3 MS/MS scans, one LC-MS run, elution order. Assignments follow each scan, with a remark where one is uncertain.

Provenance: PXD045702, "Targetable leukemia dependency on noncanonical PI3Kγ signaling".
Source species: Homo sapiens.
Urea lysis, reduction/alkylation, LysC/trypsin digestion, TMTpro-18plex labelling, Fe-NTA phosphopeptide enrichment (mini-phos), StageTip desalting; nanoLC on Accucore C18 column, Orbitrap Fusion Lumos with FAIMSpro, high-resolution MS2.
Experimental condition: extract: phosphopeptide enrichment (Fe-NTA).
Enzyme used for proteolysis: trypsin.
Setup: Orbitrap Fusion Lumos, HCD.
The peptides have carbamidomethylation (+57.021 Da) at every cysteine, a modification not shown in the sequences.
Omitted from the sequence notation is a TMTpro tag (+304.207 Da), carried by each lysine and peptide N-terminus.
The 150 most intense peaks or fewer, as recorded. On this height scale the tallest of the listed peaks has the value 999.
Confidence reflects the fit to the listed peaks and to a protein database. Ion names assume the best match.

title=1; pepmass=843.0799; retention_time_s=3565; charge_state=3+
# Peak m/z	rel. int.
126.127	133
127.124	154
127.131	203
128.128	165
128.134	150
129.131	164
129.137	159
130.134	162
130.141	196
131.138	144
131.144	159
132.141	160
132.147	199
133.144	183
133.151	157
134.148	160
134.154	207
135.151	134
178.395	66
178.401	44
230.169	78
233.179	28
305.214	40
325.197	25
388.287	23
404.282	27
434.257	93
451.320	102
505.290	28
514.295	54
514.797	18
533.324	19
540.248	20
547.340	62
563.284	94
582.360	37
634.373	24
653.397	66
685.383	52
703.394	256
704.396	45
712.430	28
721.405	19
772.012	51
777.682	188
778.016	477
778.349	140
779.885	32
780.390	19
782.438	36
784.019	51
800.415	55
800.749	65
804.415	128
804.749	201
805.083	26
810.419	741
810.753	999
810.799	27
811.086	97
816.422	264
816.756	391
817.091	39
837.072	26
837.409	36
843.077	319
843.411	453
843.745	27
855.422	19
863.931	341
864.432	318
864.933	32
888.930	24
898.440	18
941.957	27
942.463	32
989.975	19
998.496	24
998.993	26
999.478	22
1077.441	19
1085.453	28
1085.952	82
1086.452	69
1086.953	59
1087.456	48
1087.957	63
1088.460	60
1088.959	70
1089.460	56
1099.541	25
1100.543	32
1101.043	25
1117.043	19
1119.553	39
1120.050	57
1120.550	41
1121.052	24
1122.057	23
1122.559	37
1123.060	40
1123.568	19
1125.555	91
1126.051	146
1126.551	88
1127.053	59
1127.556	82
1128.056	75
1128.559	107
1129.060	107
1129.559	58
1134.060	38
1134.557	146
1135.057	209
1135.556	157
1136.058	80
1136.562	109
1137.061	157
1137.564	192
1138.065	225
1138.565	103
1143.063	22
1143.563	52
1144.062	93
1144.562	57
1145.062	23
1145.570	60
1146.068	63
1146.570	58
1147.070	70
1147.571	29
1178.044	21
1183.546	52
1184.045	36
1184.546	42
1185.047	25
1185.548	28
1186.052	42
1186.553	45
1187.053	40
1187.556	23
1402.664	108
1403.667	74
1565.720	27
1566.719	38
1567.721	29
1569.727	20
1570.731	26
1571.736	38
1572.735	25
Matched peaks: 810.753 -> precursor-H3PO4+++ 13C, 810.419 -> precursor-H3PO4+++, 843.411 -> precursor+++ 13C, 863.931 -> y12++, 843.077 -> precursor+++, 864.432 -> y12++ 13C, 703.394 -> b4-H3PO4, 134.154 -> tag reporter, 127.131 -> tag reporter, 132.147 -> tag reporter, 130.141 -> tag reporter, 133.144 -> tag reporter, 128.128 -> tag reporter, 129.131 -> tag reporter, 130.134 -> tag reporter, 132.141 -> tag reporter, 134.148 -> tag reporter, 131.144 -> tag reporter, 129.137 -> tag reporter, 133.151 -> tag reporter, 127.124 -> tag reporter, 128.134 -> tag reporter, 131.138 -> tag reporter, 135.151 -> tag reporter, 126.127 -> tag reporter, 1402.664 -> y9, 1128.559 -> b7 13C3, 451.320 -> y1, 811.086 -> precursor-H3PO4+++ 13C2, 563.284 -> b7++, 434.257 -> b1, 1125.555 -> b7, 1126.551 -> b7 13C, 1127.556 -> b7 13C2, 1403.667 -> y9 13C, 653.397 -> y3, 547.340 -> b2, 514.295 -> b7-H3PO4++, 704.396 -> b4-H3PO4 13C, 305.214 -> cleaved tag, 582.360 -> y2, 837.409 -> precursor-H2O+++ 13C, 782.438 -> y4, 942.463 -> y14-H3PO4++ 13C, 864.933 -> y12++ 13C2, 779.885 -> y10++, 843.745 -> precursor+++ 13C2, 941.957 -> y14-H3PO4++, 837.072 -> precursor-H2O+++, 998.993 -> y15-H3PO4++ 13C, 325.197 -> internal-PAR, 634.373 -> b3, 888.930 -> b13-H3PO4++, 998.496 -> y15-H3PO4++, 989.975 -> b15-H3PO4++, 780.390 -> y10++ 13C, 855.422 -> y12-NH3++, 514.797 -> b7-H3PO4++ 13C
Shortlist:
- EISS(+79.97)PARPCSFEEAMK	99%
Formula: C93[13C]14H174N23[15N]4O36PS2 | Error: +1.3 ppm | Intensity explained: 56% | Bond coverage: 10 of 15 | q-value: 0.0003 | Protein: Nuclear factor of activated T-cells 5 (NFAT5, O94916) | Observed mass: 2526.218 Da

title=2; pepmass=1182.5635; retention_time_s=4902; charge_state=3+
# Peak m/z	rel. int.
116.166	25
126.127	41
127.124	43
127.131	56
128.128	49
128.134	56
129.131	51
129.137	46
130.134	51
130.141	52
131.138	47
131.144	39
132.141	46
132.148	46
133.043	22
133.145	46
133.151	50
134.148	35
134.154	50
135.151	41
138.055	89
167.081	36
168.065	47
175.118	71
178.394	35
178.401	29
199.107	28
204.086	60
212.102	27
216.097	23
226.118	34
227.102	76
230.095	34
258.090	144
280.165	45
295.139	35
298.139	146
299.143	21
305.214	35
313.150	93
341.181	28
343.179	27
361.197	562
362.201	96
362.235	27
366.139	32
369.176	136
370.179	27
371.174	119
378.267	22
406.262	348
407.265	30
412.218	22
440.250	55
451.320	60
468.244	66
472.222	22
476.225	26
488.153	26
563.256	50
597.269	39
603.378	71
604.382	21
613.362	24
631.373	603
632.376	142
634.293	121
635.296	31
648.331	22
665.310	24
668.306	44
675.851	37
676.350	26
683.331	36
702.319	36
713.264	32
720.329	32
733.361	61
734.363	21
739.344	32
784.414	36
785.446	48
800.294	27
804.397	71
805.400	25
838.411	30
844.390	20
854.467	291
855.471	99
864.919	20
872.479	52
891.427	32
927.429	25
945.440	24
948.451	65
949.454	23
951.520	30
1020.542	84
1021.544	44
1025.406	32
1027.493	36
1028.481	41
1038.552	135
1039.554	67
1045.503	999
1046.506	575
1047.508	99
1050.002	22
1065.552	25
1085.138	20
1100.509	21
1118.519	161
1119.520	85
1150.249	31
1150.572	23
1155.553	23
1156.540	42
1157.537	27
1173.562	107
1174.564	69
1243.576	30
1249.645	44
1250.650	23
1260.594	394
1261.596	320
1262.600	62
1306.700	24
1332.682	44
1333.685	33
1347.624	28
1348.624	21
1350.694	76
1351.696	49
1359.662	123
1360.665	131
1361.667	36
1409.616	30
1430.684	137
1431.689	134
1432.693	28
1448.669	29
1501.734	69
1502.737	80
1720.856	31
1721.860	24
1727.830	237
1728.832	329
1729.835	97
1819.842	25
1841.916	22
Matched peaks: 1045.503 -> y10, 631.373 -> b3, 1046.506 -> y10 13C, 361.197 -> y2, 1260.594 -> y12, 406.262 -> b1, 1728.832 -> y17 13C, 1261.596 -> y12 13C, 854.467 -> b6-H2O, 1727.830 -> y17, 1118.519 -> b8-H2O, 298.139 -> internal-PEA, 258.090 -> internal-PC, 632.376 -> b3 13C, 369.176 -> internal-PEAA, 1038.552 -> b8-H3PO4, 1360.665 -> y13 13C, 1359.662 -> y13, 634.293 -> y5, 371.174 -> internal-PCL, 1173.562 -> y11, 1047.508 -> y10 13C2, 855.471 -> b6-H2O 13C, 1729.835 -> y17 13C2, 362.201 -> y2 13C, 313.150 -> internal-PNT, 1119.520 -> b8-H2O 13C, 1502.737 -> y15 13C, 227.102 -> internal-PE, 1350.694 -> b11-H3PO4, 175.118 -> y1, 603.378 -> a3, 804.397 -> y7, 1174.564 -> y11 13C, 1501.734 -> y15, 1039.554 -> b8-H3PO4 13C, 468.244 -> internal-PEAAV, 948.451 -> y9, 1262.600 -> y12 13C2, 733.361 -> y6, 128.134 -> tag reporter, 127.131 -> tag reporter, 872.479 -> b6, 130.141 -> tag reporter, 130.134 -> tag reporter, 129.131 -> tag reporter, 133.151 -> tag reporter, 563.256 -> y4, 134.154 -> tag reporter, 1351.696 -> b11-H3PO4 13C, 128.128 -> tag reporter, 785.446 -> b5, 131.138 -> tag reporter, 129.137 -> tag reporter, 132.141 -> tag reporter, 132.148 -> tag reporter, 133.145 -> tag reporter, 1249.645 -> b10-H3PO4, 668.306 -> internal-PCLPEA, 127.124 -> tag reporter, 1156.540 -> y11-NH3, 126.127 -> tag reporter, 135.151 -> tag reporter, 1028.481 -> y10-NH3, 131.144 -> tag reporter, 597.269 -> internal-PCLPE, 1027.493 -> y10-H2O, 1361.667 -> y13 13C2, 295.139 -> internal-PNT-H2O, 305.214 -> cleaved tag, 134.148 -> tag reporter, 230.095 -> internal-PC-CO, 226.118 -> internal-PQ, 891.427 -> y8, 635.296 -> y5 13C, 1720.856 -> b14-H3PO4, 407.265 -> b1 13C, 1243.576 -> y12-NH3, 1409.616 -> y27++, 951.520 -> b7-H2O, 1448.669 -> b11, 1347.624 -> b10, 199.107 -> internal-TP, 370.179 -> internal-PEAA 13C, 212.102 -> internal-PN, 1157.537 -> y11-NH3 13C, 476.225 -> y3, 805.400 -> y7 13C, 613.362 -> b3-H2O, 1721.860 -> b14-H3PO4 13C, 216.097 -> internal-NT, 949.454 -> y9 13C, 1155.553 -> y11-H2O, 1250.650 -> b10-H3PO4 13C, 412.218 -> internal-VSQP, 378.267 -> a1, 133.043 -> Imm-C(cam), 472.222 -> internal-TPCL, 1348.624 -> b10 13C, 604.382 -> a3 13C, 299.143 -> internal-PEA 13C, 734.363 -> y6 13C
Shortlist:
- TPQPGSPS(+79.97)PNTPCLPEAAVSQPGSAVASDWR	75%
- TPQPGS(+79.97)PSPNTPCLPEAAVSQPGSAVASDWR	25%
Positional isomers that this scan does not fully resolve.
Protein: Telomere length regulation protein TEL2 homolog (TELO2, Q9Y4R8) | Observed mass: 3544.669 Da

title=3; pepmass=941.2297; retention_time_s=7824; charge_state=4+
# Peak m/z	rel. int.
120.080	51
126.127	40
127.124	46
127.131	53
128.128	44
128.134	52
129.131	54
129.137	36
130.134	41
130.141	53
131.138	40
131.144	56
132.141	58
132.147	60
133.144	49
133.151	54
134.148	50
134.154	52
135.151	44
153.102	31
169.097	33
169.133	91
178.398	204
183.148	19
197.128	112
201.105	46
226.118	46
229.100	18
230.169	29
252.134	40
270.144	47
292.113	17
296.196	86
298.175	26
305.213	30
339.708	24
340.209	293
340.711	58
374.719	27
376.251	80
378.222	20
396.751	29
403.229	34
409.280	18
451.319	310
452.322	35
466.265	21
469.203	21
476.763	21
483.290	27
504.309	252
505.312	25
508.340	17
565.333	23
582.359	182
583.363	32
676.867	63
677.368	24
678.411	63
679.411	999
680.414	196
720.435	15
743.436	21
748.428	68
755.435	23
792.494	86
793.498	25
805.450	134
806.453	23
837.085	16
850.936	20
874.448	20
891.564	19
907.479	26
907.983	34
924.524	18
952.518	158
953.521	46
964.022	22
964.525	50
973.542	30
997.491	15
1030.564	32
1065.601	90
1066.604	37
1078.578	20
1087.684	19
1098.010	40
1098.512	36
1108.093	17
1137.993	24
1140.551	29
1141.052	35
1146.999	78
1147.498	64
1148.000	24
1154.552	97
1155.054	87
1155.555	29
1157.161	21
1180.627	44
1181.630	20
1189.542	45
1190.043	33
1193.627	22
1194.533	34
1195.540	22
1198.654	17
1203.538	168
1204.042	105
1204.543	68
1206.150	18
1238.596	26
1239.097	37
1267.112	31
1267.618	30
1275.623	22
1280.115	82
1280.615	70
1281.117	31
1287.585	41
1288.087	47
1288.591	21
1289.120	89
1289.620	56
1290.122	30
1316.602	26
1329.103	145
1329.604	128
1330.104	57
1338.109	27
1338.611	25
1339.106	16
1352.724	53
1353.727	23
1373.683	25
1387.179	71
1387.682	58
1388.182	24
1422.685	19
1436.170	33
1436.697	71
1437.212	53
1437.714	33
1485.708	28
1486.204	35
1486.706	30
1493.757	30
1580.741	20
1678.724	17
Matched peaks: 679.411 -> y3, 451.319 -> y1, 340.209 -> y3++, 504.309 -> b2, 680.414 -> y3 13C, 582.359 -> y2, 1203.538 -> b18++, 952.518 -> b6, 1329.103 -> b21-H2O++, 805.450 -> b5, 1329.604 -> b21-H2O++ 13C, 197.128 -> internal-PV, 1204.042 -> b18++ 13C, 1154.552 -> b18-H3PO4++, 169.133 -> internal-PV-CO, 1065.601 -> b7, 1289.120 -> b21-H3PO4++, 1155.054 -> b18-H3PO4++ 13C, 792.494 -> y4, 296.196 -> internal-PVV, 376.251 -> b1, 1146.999 -> b17++, 1387.179 -> b23-H3PO4++, 1204.543 -> b18++ 13C2, 748.428 -> b4, 1147.498 -> b17++ 13C, 132.147 -> tag reporter, 132.141 -> tag reporter, 340.711 -> y3++ 13C, 1387.682 -> b23-H3PO4++ 13C, 1330.104 -> b21-H2O++ 13C2, 131.144 -> tag reporter, 1289.620 -> b21-H3PO4++ 13C, 129.131 -> tag reporter, 133.151 -> tag reporter, 127.131 -> tag reporter, 130.141 -> tag reporter, 128.134 -> tag reporter, 134.154 -> tag reporter, 120.080 -> Imm-F, 134.148 -> tag reporter, 133.144 -> tag reporter, 1288.087 -> b20++ 13C, 270.144 -> internal-PAT, 201.105 -> internal-PM-CO, 226.118 -> internal-QP, 953.521 -> b6 13C, 127.124 -> tag reporter, 1180.627 -> b8, 128.128 -> tag reporter, 135.151 -> tag reporter, 130.134 -> tag reporter, 1287.585 -> b20++, 252.134 -> internal-PAT-H2O, 126.127 -> tag reporter, 131.138 -> tag reporter, 1098.010 -> b17-H3PO4++, 1066.604 -> b7 13C, 1239.097 -> b20-H3PO4++ 13C, 129.137 -> tag reporter, 1098.512 -> b17-H3PO4++ 13C, 1486.204 -> b24++ 13C, 452.322 -> y1 13C, 1194.533 -> b18-H2O++, 169.097 -> internal-PA, 1436.170 -> b23++, 583.363 -> y2 13C, 305.213 -> cleaved tag, 1486.706 -> b24++ 13C2, 1290.122 -> b21-H3PO4++ 13C2, 1155.555 -> b18-H3PO4++ 13C2, 396.751 -> y4++, 1485.708 -> b24++, 1338.109 -> b21++, 298.175 -> internal-TPV, 1238.596 -> b20-H3PO4++, 505.312 -> b2 13C, 1338.611 -> b21++ 13C, 793.498 -> y4 13C, 1148.000 -> b17++ 13C2, 1388.182 -> b23-H3PO4++ 13C2, 1137.993 -> b17-H2O++, 565.333 -> y2-NH3, 806.453 -> b5 13C, 1288.591 -> b20++ 13C2, 466.265 -> internal-PATPV, 1580.741 -> b12-H3PO4, 1181.630 -> b8 13C, 891.564 -> y5, 1087.684 -> y7, 409.280 -> internal-PVVI, 229.100 -> internal-PM, 924.524 -> a6, 1678.724 -> b12, 1339.106 -> b21++ 13C2, 720.435 -> a4
Shortlist:
- AQPFGFIDS(+79.97)DTDAEEERIPATPVVIPMK	70%
- AQPFGFIDSDT(+79.97)DAEEERIPATPVVIPMK	30%
Positional isomers that this scan does not fully resolve.
Protein: Mediator of DNA damage checkpoint protein 1 (MDC1, Q14676) | Observed mass: 3760.890 Da